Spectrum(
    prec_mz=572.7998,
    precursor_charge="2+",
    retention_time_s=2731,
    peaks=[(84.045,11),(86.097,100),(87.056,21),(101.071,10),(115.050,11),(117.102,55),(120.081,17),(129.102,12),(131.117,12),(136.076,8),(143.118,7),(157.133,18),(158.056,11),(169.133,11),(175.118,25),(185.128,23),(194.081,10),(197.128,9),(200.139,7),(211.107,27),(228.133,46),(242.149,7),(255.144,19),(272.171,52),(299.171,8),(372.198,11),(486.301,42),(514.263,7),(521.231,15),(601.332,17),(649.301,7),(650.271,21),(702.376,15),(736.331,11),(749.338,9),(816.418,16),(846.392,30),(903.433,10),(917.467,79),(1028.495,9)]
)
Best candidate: VQTNTDTIPR
Certainty: high
Elemental formula: C47H81N15O18
Theoretical neutral mass: 1143.5884 Da
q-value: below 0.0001
Organism: Danio rerio
Order not shown by the fragments: V1-Q2, T7-I8
What each peak is: imm. Q-17 = 84.045, imm. L/I = 86.097, imm. N = 87.056, imm. Q = 101.071, y1 = 175.118, a2 = 200.139, b2-17 = 211.107, b2 = 228.133, y2-17 = 255.144, y2 = 272.171, y4 = 486.301, y9-18^2 = 514.263, y5 = 601.332, y6 = 702.376, y7 = 816.418, y8 = 917.467, y9-17 = 1028.495

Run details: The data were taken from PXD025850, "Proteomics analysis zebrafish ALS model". Taxon: Danio rerio. Recorded for this sample: material: whole larvae; time: 6 days post fertilization. Digestion protease: trypsin. Which instrument? Q Exactive.